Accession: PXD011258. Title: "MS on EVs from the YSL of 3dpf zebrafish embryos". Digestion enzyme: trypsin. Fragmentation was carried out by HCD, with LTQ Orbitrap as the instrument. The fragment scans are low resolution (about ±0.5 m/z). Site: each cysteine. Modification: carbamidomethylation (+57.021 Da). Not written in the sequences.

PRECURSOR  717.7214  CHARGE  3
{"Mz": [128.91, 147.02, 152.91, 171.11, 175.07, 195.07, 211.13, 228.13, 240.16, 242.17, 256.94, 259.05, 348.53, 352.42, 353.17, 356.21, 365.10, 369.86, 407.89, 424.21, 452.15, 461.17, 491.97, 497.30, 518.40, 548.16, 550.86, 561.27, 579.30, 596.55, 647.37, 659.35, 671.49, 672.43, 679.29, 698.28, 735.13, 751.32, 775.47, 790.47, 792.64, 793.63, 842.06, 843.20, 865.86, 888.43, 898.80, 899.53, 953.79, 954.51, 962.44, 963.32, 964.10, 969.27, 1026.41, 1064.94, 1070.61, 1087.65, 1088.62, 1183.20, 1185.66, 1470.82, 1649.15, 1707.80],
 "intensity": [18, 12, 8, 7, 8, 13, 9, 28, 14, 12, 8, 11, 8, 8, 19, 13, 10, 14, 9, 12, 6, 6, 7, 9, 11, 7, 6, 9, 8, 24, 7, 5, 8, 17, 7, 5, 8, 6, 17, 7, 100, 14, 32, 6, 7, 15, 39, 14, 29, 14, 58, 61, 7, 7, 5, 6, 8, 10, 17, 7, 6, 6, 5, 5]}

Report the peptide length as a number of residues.
The peptide has 18 residues.

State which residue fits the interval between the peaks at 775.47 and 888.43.
They sit 112.96 apart, and that matches leucine or isoleucine (L/I) (residue mass 113.08).

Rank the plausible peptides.
VQQLVPQRDQALQEELTR
Reliability: 99%

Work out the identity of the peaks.
175.07 → y1
195.07 → y3^2
211.13 → b2-17
228.13 → b2
356.21 → b3
452.15 → b4-17
518.40 → y4
735.13 → y12-18^2
775.47 → y6
792.64 → y13^2
842.06 → y14^2
888.43 → y7
898.80 → y15^2
953.79 → y16-18^2
962.44 → y16^2
1026.41 → y17^2
1070.61 → y9-17
1087.65 → y9
1185.66 → y10-17

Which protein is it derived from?
Alpha-actinin-4 isoform X2 (actn4, A0A8M9QL95), residues 616 to 633.

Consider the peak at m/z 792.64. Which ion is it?
m/z 792.64 is labelled y13^2, which refers to the last 13 residues (PQRDQALQEELTR), charge 2+.